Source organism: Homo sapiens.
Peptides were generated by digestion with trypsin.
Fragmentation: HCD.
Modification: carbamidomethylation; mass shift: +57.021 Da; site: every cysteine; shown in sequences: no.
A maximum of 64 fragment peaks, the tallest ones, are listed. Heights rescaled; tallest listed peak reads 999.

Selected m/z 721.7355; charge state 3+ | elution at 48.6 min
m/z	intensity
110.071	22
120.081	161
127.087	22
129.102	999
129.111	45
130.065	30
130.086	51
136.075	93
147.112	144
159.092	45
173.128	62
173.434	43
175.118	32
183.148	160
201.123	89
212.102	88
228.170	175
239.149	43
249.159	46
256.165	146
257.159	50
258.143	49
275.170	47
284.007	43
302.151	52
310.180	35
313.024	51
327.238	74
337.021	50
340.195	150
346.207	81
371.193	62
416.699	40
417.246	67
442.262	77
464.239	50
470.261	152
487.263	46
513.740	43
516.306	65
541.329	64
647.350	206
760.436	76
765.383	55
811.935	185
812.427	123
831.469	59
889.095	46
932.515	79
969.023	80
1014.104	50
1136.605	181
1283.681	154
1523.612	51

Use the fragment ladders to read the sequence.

With m/z 721.7355 and charge 3+, the precursor has a neutral mass of 2162.185 Da.

The y-ion series, read from the C-terminus, with a start of 19.018 (water plus a proton):
y1 147.112: +128.094 = K
y2 275.170: +128.058 = Q
y3 346.207: +71.037 = A
y4 417.246: +71.039 = A
y5 516.306: +99.060 = V
y6 647.350: +131.044 = M
y7 760.436: +113.086 = L/I
y8 831.469: +71.033 = A
y9 932.515: +101.046 = T
y11 1136.605: +204.090 = possibly F + G (order not shown)
y12 1283.681: +147.076 = F
MH+ - last y ion: 879.51 = a stretch that the mass alone does not identify

We read the b series from the N-terminus, starting from a proton (1.007):
b2 228.170: +227.163 = possibly K + V (order not shown)
b3 327.238: +99.068 = V
b4 442.262: +115.024 = D
b5 541.329: +99.067 = V

The complement of y 1283.681 lies 339.19 from b 541.329: a stretch that the mass alone does not identify

Putting the steps together: (227.163 Da)VDV(339.19 Da)F(204.090 Da)TALMVAAQK. This is not a full sequence. Leu and Ile weigh the same, so both are written L.

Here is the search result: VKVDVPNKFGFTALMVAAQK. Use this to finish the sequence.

VK accounts for the 227.163 gap (calc. 227.163).
PNK accounts for the 339.19 gap (calc. 339.191).
GF accounts for the 204.090 gap (calc. 204.090).
Calculated mass 2162.192 Da; observed 2162.185 Da.

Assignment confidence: 0.99
Interpreted peaks:
120.081,imm F
129.102,y1-H2O+
130.086,y1-NH3+
147.112,y1+
228.170,b2+
257.159,y2-H2O+
258.143,y2-NH3+
275.170,y2+
302.151,internal MVA
327.238,b3+
340.195,internal PNK
346.207,y3+
417.246,y4+
442.262,b4+
487.263,internal PNKF
516.306,y5+
541.329,b5+
647.350,y6+
760.436,y7+
811.935,y15++
831.469,y8+
932.515,y9+
1136.605,y11+
1283.681,y12+